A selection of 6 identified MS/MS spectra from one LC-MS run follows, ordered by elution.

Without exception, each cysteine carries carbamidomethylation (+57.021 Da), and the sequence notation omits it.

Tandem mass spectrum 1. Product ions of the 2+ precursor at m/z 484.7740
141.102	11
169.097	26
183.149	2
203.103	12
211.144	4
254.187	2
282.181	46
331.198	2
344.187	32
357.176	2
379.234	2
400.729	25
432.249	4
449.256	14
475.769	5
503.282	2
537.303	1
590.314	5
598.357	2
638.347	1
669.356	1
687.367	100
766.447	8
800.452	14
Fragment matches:
203.10  y2
331.20  y3
432.25  y4
503.28  y5
590.31  y6
687.37  y7
344.19  y7 2+
800.45  y8
400.73  y8 2+
449.26  y9 2+
169.10  b2
282.18  b3
379.23  b4
537.30  b6
638.35  b7
766.45  b8
669.36  y7-H2O
141.10  a2
254.19  a3
475.77  prec-H2O 2+
183.15  int(PL-CO)
211.14  int(PL)
357.18  int(PSAT)
Sequences that fit:
#1 APLPSATKPS	near certain
Monoisotopic mass: 967.5338 Da; Observed mass: 967.533 Da; Residues the ladder does not order: P9-S10

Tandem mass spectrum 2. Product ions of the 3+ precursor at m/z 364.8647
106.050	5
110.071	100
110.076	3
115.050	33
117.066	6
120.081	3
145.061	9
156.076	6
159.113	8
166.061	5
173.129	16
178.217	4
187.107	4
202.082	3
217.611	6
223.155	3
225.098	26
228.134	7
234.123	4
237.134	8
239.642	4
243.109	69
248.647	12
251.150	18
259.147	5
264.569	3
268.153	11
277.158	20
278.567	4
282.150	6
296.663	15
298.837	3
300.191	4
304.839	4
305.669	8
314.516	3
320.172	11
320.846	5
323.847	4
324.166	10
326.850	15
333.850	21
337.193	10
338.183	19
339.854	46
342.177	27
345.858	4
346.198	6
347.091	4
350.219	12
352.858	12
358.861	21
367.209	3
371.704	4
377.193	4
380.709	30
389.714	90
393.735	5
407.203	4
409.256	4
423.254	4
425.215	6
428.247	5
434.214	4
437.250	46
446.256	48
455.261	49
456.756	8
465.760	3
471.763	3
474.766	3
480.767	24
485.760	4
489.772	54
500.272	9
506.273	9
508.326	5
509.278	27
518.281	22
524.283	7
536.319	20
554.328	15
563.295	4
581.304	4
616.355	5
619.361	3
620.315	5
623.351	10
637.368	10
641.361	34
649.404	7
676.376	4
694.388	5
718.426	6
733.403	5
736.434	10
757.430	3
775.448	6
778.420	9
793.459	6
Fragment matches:
106.05  y1
243.11  y2
342.18  y3
455.26  y4
228.13  y4 2+
554.33  y5
641.36  y6
778.42  y7
389.71  y7 2+
446.26  y8 2+
489.77  y9 2+
326.85  y9 3+
518.28  y10 2+
345.86  y10 3+
115.05  b2
202.08  b3
225.10  y2-H2O
324.17  y3-H2O
437.25  y4-H2O
536.32  y5-H2O
623.35  y6-H2O
380.71  y7-H2O 2+
480.77  y9-H2O 2+
509.28  y10-H2O 2+
434.21  b5-H2O
217.61  b5-H2O 2+
620.32  b7-H2O
733.40  b8-H2O
358.86  prec-H2O 3+
117.07  int(GS-CO)
145.06  int(GS)
159.11  int(SV-CO)
187.11  int(SV)
223.16  int(LH-CO)
237.13  int(VH)
251.15  int(LH)
300.19  int(SVL)
320.17  int(SLH-H2O)
338.18  int(SLH)
350.22  int(LVH)
425.22  int(SLHS)
110.07  imm(H)
Sequences that fit:
#1 GGSLHSVLVHS	near certain
Monoisotopic mass: 1091.5724 Da; Observed mass: 1091.572 Da; Residues the ladder does not order: none

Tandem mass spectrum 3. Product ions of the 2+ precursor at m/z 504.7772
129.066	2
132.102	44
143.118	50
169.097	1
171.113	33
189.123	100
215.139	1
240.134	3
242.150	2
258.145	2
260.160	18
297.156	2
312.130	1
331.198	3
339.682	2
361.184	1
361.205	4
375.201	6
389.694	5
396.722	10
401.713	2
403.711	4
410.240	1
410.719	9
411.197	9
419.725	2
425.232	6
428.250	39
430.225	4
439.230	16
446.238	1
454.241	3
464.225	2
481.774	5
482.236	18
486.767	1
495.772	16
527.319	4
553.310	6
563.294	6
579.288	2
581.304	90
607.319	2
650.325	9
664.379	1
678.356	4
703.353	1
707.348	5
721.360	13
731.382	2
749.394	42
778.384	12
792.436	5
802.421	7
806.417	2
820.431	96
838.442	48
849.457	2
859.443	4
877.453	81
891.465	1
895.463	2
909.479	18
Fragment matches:
132.10  y1
189.12  y2
260.16  y3
331.20  y4
428.25  y5
527.32  y6
664.38  y7
838.44  y9
419.73  y9 2+
909.48  y10
171.11  b2
258.15  b3
482.24  b5
581.30  b6
678.36  b7
339.68  b7 2+
749.39  b8
375.20  b8 2+
820.43  b9
410.72  b9 2+
877.45  b10
439.23  b10 2+
242.15  y3-H2O
891.47  y10-H2O
446.24  y10-H2O 2+
240.13  b3-H2O
464.23  b5-H2O
563.29  b6-H2O
731.38  b8-H2O
802.42  b9-H2O
401.71  b9-H2O 2+
859.44  b10-H2O
430.23  b10-H2O 2+
143.12  a2
454.24  a5
553.31  a6
792.44  a9
849.46  a10
495.77  prec-H2O 2+
129.07  int(AG)
169.10  int(PA)
297.16  int(PAAG)
312.13  int(SSH)
411.20  int(SSHV)
Sequences that fit:
#1 VASSHVPAAGI	near certain
Monoisotopic mass: 1007.5400 Da; Observed mass: 1007.540 Da; Residues the ladder does not order: none

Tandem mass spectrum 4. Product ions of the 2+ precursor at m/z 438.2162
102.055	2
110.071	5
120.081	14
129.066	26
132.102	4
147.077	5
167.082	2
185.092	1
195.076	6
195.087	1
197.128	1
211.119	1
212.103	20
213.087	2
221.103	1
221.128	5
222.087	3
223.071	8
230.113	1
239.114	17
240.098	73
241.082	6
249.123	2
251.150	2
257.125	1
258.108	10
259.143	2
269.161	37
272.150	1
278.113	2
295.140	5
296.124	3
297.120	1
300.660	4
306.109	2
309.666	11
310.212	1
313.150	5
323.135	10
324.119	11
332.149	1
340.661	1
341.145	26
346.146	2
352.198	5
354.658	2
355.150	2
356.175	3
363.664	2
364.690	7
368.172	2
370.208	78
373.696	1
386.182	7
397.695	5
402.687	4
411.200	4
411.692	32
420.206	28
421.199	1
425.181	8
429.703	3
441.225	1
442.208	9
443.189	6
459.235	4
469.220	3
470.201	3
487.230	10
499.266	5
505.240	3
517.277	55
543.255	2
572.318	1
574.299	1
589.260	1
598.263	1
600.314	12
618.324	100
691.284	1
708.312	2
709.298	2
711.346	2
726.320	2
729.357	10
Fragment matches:
132.10  y1
269.16  y2
370.21  y3
517.28  y4
259.14  y4 2+
618.32  y5
309.67  y5 2+
373.70  y6 2+
258.11  b2
251.15  y2-H2O
352.20  y3-H2O
499.27  y4-H2O
600.31  y5-H2O
300.66  y5-H2O 2+
729.36  y6-NH3
364.69  y6-H2O 2+
240.10  b2-H2O
241.08  b2-NH3
341.15  b3-H2O
589.26  b5-H2O
726.32  b6-H2O
363.66  b6-H2O 2+
102.06  a1
230.11  a2
429.70  prec-NH3 2+
211.12  int(TH-CO)
221.10  int(TH-H2O)
221.13  int(TF-CO)
239.11  int(TH)
249.12  int(TF)
368.17  int(FTH-H2O)
386.18  int(FTH)
487.23  int(TFTH)
110.07  imm(H)
120.08  imm(F)
Sequences that fit:
#1 EQTFTHL	near certain
Monoisotopic mass: 874.4185 Da; Observed mass: 874.418 Da; Residues the ladder does not order: none

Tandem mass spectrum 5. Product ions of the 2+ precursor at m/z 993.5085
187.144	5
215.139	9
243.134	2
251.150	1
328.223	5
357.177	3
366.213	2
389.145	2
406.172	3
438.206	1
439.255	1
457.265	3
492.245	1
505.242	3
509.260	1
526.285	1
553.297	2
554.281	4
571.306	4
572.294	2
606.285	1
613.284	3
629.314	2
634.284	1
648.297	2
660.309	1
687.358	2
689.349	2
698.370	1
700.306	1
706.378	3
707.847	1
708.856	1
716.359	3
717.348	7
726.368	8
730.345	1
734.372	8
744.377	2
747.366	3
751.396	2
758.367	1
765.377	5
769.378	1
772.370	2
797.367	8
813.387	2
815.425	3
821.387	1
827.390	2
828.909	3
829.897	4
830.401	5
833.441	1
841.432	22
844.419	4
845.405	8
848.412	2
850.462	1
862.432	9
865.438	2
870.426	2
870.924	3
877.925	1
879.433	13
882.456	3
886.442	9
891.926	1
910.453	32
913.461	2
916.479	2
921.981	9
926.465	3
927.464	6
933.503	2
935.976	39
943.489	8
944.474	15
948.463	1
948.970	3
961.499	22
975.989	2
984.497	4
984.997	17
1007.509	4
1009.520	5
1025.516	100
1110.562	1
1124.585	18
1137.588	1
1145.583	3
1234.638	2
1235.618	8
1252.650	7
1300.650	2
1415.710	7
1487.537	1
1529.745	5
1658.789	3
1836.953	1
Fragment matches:
366.21  y3
687.36  y6
744.38  y7
841.43  y8
1025.52  y10
1124.59  y11
1252.65  y12
1415.71  y13
1529.75  y14
765.38  y14 2+
1658.79  y15
829.90  y15 2+
886.44  y16 2+
215.14  b2
328.22  b3
457.27  b4
571.31  b5
734.37  b6
862.43  b7
961.50  b8
1145.58  b10
879.43  b16 2+
935.98  b17 2+
572.29  y5-H2O
726.37  y7-H2O
910.45  y9-H2O
1007.51  y10-H2O
1234.64  y12-H2O
1235.62  y12-NH3
821.39  y15-NH3 2+
877.93  y16-NH3 2+
439.26  b4-H2O
553.30  b5-H2O
554.28  b5-NH3
716.36  b6-H2O
717.35  b6-NH3
844.42  b7-H2O
845.41  b7-NH3
943.49  b8-H2O
944.47  b8-NH3
870.43  b16-H2O 2+
870.92  b16-NH3 2+
927.46  b17-NH3 2+
187.14  a2
706.38  a6
933.50  a8
984.50  prec-H2O 2+
985.00  prec-NH3 2+
243.13  int(LE)
251.15  int(HI)
357.18  int(LEN)
406.17  int(NYQ)
505.24  int(NYQV)
613.28  int(PGPSHH)
830.40  y15 2+ isotope
Sequences that fit:
#1 TLLENYQVPSPGPSHHIP	near certain
Monoisotopic mass: 1985.0007 Da; Observed mass: 1985.002 Da; Residues the ladder does not order: T1-L2, P9-S10, P13-H15

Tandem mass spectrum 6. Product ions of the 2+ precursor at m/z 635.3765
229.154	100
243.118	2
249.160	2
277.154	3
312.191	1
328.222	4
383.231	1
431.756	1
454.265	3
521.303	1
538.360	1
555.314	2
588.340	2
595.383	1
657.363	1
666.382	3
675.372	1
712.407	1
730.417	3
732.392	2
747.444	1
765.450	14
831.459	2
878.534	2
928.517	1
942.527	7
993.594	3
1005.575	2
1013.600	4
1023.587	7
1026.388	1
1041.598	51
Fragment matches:
229.15  y2
328.22  y3
538.36  y5
595.38  y6
993.59  y10
277.15  b2
588.34  b5
675.37  b6
732.39  b7
942.53  b9
1041.60  b10
765.45  y8-H2O
878.53  y9-H2O
657.36  b6-H2O
1023.59  b10-H2O
249.16  a2
1013.60  a10
312.19  int(PLT)
Sequences that fit:
#1 LYPLTSGPIVPI	near certain
Monoisotopic mass: 1268.7380 Da; Observed mass: 1268.738 Da; Residues the ladder does not order: L1-Y2, P3-T5, P8-I9, P11-I12

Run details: Sample conditions: run type: standard. Fragment ions were generated by HCD. The peptides are synthetic standards.